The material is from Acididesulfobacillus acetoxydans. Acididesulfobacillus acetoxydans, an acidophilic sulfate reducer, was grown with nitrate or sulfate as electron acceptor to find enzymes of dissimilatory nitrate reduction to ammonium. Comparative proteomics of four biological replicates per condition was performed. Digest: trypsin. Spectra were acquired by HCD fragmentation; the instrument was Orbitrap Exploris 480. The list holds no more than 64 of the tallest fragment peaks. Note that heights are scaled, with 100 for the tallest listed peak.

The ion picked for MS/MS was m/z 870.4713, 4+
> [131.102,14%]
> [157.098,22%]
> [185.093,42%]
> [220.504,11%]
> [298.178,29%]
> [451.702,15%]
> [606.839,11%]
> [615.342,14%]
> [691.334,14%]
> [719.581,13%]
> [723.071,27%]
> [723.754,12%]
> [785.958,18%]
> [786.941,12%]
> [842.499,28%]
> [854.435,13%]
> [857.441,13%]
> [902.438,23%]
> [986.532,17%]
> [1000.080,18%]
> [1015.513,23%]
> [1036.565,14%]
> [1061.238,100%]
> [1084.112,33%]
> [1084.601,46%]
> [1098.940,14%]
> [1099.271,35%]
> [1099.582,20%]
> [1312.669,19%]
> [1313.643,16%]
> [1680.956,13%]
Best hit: SPLPEAGRFEDIPADTVLTAIGEQVDRELLVK - 60%
Measured neutral mass: 3477.856 Da
Fragment matches: y14 2+ at 785.958 | y15 2+ at 842.499 | y18 2+ at 1000.080 | y20 2+ at 1084.112 | y20 3+ at 723.071 | y29 3+ at 1061.238 | y30 3+ at 1098.940 | b2 at 185.093 | b3 at 298.178 | b12 at 1312.669 | a2 at 157.098 | y30 3+ iso1 at 1099.271